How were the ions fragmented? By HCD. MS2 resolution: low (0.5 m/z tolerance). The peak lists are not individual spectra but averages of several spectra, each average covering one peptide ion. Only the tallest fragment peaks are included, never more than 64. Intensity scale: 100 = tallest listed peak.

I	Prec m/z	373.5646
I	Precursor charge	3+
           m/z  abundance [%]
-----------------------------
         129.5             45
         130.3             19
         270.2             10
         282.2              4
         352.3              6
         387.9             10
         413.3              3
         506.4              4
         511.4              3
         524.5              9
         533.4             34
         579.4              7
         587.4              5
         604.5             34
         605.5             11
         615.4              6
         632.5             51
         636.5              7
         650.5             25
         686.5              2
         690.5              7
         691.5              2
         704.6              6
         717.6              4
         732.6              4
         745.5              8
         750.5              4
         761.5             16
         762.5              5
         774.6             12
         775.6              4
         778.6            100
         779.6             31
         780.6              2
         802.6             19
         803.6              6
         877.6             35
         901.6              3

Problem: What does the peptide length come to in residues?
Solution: It contains 11 residues.

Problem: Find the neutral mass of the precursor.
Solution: 1117.672 Da. Working: subtract the proton mass 1.00728 from the m/z, then multiply by 3.

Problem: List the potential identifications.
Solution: AGLVAARPHVK 0.90

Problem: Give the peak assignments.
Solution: 636.5: y(5), 778.6: y(7) +AA, 877.6: y(8) +V, 524.5: y(10)^2 +GL, 690.5: y(6)-NH3, 761.5: y(7)-NH3, 691.5: y(6)-NH3 13C, 762.5: y(7)-NH3 13C, 779.6: y(7) 13C

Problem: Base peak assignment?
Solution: The peak at m/z 778.6 is the ion y(7), which here means the last 7 residues (AARPHVK), charge 1+.

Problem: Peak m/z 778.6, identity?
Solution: The peak at m/z 778.6 belongs to y(7), i.e. the last 7 residues (AARPHVK), charge 1+.

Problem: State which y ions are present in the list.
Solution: y5, y7, y8 and y10.